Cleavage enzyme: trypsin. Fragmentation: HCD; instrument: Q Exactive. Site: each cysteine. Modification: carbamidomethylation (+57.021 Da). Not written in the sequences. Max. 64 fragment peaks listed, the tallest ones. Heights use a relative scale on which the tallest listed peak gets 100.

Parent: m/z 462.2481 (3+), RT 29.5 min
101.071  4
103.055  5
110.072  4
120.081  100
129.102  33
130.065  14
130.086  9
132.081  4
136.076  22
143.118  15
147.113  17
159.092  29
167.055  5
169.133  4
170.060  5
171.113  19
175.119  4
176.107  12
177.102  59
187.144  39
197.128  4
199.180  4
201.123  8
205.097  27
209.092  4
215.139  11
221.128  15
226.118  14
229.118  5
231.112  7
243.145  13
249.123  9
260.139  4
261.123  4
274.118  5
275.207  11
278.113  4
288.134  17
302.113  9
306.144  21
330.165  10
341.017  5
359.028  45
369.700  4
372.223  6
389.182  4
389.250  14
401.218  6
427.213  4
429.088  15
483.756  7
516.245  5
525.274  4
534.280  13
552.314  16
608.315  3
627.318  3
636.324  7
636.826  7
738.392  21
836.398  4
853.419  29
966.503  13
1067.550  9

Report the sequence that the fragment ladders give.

For the precursor at m/z 462.2481 in charge state 3+, the neutral mass is 1383.722 Da.

The y ions, taken from the C-terminus, build up from water plus a proton (19.018):
y1 147.113: +128.095 = K
y2 275.207: +128.094 = K
y3 389.250: +114.043 = N
y4 552.314: +163.064 = Y
y5 738.392: +186.078 = W
y6 853.419: +115.027 = D
y7 966.503: +113.084 = L/I
y8 1067.550: +101.047 = T
Final y -> MH+: 317.18 = an open gap

Partial sequence: [317.18]TLDWYNKK. Each L may be isoleucine.

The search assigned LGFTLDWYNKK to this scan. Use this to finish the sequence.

317.18 Da is LGF, whose residues add up to 317.174.
Calculated mass 1383.719 Da; observed 1383.722 Da.

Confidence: 0.99
Fragment matches: 120.08 imm. F | 129.10 y1-H2O | 130.09 y1-NH3 | 136.08 imm. Y | 143.12 a2 | 147.11 y1 | 159.09 imm. W | 171.11 b2 | 177.10 internal GF-CO | 187.14 internal TL-CO | 197.13 internal TL-H2O | 201.12 internal LD-CO | 205.10 internal GF | 215.14 internal TL | 221.13 internal FT-CO | 229.12 internal LD | 231.11 internal FT-H2O | 243.15 internal NK | 249.12 internal FT | 274.12 internal DW-CO | 275.21 y2 | 278.11 internal YN | 288.13 internal GFT-H2O | 302.11 internal DW | 306.14 internal GFT | 330.17 internal TLD | 369.70 y5^2 | 372.22 y3-NH3 | 389.25 y3 | 401.22 b4-H2O | 427.21 y6^2 | 483.76 y7^2 | 516.25 internal TLDW | 525.27 y8-H2O^2 | 534.28 y8^2 | 552.31 y4 | 627.32 y10-H2O^2 | 636.32 y10^2 | 636.83 y10^2 iso1 | 738.39 y5 | 836.40 y6-NH3 | 853.42 y6 | 966.50 y7 | 1067.55 y8